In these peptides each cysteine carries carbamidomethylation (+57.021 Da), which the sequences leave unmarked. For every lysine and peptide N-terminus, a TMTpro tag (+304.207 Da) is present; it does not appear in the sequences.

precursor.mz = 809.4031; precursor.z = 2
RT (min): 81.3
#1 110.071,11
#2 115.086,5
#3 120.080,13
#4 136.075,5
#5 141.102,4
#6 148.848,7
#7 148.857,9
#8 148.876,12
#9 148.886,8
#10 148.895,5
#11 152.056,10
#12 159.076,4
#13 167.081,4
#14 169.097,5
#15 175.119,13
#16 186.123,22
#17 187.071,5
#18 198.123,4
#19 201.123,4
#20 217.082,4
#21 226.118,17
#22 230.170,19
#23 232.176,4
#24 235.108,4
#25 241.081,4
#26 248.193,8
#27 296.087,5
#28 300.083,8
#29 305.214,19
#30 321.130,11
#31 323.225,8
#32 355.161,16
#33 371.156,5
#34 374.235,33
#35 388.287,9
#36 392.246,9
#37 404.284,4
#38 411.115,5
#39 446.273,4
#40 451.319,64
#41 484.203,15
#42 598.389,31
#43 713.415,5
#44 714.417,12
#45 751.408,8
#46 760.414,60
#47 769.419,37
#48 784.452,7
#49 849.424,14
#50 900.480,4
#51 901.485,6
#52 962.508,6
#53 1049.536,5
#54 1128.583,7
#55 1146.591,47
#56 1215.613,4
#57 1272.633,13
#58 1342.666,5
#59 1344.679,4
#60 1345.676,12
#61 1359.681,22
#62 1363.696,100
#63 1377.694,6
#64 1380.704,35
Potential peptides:
1. S(ph)PSISNMAALSR: 0.99
Modified residues: phosphorylation on S1 | Formula: C58[13C]7H114N17[15N]2O24PS | Share of listed intensity explained: 20% | Bond coverage: 6 of 11 | Measured neutral mass: 1616.792 Da | Residues the ladder does not order: S5-A8, A9-S11
Assignments: 175.119 [y1] | 446.273 [y4] | 849.424 [y8] | 962.508 [y9] | 1049.536 [y10] | 1146.591 [y11] | 1128.583 [y11-H2O] | 760.414 [precursor-H3PO4++] | 305.214 [whole tag]

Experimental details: Organism(s): Mus musculus. Cell lysis in SDS/TEAB, S-trap trypsin digestion, TMTpro labelling, basic pH fractionation into 12 concatenated fractions; part analysed as total proteome, rest Fe-NTA phosphopeptide enriched; nanoLC C18 120 min gradient, Orbitrap Eclipse DDA. Experimental condition: material: chondrocytes; extract: phosphopeptide enriched (Fe-NTA); fraction: 09. The peptides result from digestion with trypsin.